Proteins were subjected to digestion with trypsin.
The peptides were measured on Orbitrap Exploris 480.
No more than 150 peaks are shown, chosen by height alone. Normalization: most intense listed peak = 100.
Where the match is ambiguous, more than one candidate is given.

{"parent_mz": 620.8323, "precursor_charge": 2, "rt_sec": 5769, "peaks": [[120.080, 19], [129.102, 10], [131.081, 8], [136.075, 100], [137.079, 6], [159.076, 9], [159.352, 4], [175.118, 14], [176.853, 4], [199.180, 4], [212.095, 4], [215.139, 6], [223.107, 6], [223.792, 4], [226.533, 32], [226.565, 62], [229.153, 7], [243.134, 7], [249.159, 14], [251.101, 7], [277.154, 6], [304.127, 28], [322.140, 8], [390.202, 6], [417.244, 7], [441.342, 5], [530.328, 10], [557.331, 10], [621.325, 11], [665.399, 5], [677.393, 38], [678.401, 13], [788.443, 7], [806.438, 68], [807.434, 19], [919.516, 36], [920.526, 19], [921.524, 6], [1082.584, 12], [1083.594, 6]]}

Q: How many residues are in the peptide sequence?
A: 10 residues.

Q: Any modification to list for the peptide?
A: No, there is none to report.

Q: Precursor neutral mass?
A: Take the m/z, subtract 1.00728, multiply what remains by 2, and you get 1239.650 Da.

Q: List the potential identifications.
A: ASYLEFLLER (very high, 99%)

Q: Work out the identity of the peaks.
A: 120.080 (Imm-F) | 131.081 (a2) | 136.075 (Imm-Y) | 137.079 (Imm-Y iso1) | 159.076 (b2) | 175.118 (y1) | 215.139 (int LE-CO) | 223.107 (int SY-CO) | 243.134 (int LE) | 249.159 (int YL-CO) | 251.101 (int SY) | 277.154 (int YL) | 304.127 (b3-H2O) | 322.140 (b3) | 390.202 (int LEF) | 417.244 (y3) | 530.328 (y4) | 677.393 (y5) | 678.401 (y5 iso1) | 806.438 (y6) | 807.434 (y6 iso1) | 919.516 (y7) | 920.526 (y7 iso1) | 921.524 (y7 iso2) | 1082.584 (y8) | 1083.594 (y8 iso1)

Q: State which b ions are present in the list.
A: b2 and b3.

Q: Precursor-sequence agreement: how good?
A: Referenced to the computed m/z of 620.8322, the error is +0.1 ppm.

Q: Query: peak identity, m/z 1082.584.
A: At m/z 1082.584: y8, corresponding to the last 8 residues (YLEFLLER), charge 1+.